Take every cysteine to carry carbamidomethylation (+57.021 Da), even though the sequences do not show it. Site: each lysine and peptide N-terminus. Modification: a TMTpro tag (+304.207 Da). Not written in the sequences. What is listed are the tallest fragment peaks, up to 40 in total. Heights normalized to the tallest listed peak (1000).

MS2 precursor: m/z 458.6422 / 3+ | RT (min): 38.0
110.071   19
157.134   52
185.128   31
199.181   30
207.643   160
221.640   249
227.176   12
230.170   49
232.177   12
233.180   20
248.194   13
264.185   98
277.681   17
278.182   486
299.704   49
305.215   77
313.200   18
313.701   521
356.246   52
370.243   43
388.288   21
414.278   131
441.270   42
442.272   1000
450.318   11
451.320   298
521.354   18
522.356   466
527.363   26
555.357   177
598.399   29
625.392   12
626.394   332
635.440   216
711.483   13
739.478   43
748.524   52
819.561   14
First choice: HLAILAK
Estimated confidence: 0.99
Also possible: none
Molecular formula: C52[13C]14H114N12[15N]4O14
Precursor error: -0.3 ppm
Share of listed intensity explained: 88%
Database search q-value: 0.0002
Measured neutral mass: 1372.905 Da
Peaks accounted for: y1 +K = 451.320, y2 +A = 522.356, y3 +L = 635.440, y4 +I = 748.524, y5 +A = 819.561, b1 +H = 442.272, b1²⁺ = 221.640, b2 +L = 555.357, b2²⁺ = 278.182, b3 +A = 626.394, b3²⁺ = 313.701, b4 +I = 739.478, b4²⁺ = 370.243, a1 = 414.278, a2 = 527.363, a3 = 598.399, a4 = 711.483, internal-LA-CO = 157.134, internal-LA = 185.128, internal-IL-CO = 199.181, internal-IL = 227.176, immonium H = 110.071, tag ion = 305.215

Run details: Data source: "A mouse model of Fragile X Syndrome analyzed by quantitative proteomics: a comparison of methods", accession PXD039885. Organism of origin: Mus musculus. Sample conditions: material: cerebellum; tmt mix: wild type and Fmr1 knockout. The proteins had been digested by trypsin. Instrument used: Orbitrap Eclipse. Fragmentation used: HCD.